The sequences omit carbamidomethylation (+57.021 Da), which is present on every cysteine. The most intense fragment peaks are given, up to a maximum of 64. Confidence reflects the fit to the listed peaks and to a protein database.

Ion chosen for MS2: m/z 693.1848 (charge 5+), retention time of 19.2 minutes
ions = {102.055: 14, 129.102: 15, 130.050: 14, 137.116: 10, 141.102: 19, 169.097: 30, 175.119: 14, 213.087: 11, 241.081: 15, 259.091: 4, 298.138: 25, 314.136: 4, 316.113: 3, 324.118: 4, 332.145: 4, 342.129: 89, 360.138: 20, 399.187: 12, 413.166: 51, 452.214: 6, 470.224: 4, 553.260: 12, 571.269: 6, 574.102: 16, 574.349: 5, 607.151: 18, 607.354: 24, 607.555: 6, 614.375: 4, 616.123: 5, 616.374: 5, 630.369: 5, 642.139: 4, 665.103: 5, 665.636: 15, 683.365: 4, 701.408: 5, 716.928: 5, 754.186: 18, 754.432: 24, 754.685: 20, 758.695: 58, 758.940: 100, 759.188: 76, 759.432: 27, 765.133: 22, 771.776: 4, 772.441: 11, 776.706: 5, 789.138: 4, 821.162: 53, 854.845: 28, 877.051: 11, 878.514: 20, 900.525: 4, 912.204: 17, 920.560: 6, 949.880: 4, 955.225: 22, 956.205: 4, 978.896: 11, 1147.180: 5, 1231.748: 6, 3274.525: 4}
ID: [Acetyl]-SETAPAETATPAPVEKSPAKKKATKKAAGAGAAKR
Confidence: secure
Other possibilities: nothing close
Chemical formula: C149H257N45O49
Share of listed intensity explained: 50%
Protein's organism: Homo sapiens
Stretches of unproven order: A4-P5, P11-A12, P13-K16, P18-K25, G29-K34
What each peak is: a1 102.055, b1 130.050, AP-CO internal 141.102, AP internal 169.097, y1 175.119, b2-H2O 241.081, b2 259.091, PAE internal 298.138, a3 332.145, b3-H2O 342.129, b3 360.138, ETAP internal 399.187, b4-H2O 413.166, PAETA internal 470.224, PAETAT internal 571.269, y7 630.369, y8 701.408, y23^3+ 765.133, y9 772.441, y25^3+ 821.162, y26^3+ 854.845, y18^2+ 877.051, y27^3+ 878.514, y10 900.525, y28^3+ 912.204, y19^2+ 920.560, y29^3+ 955.225, y30^3+ 978.896, y23^2+ 1147.180

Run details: The specimen is from Homo sapiens. The sample: material: cell lysate; method: SILAC, Q Exactive; silac pair: MCF-10A vs MCF-7. Proteins were subjected to digestion with trypsin. The fragmentation method was HCD.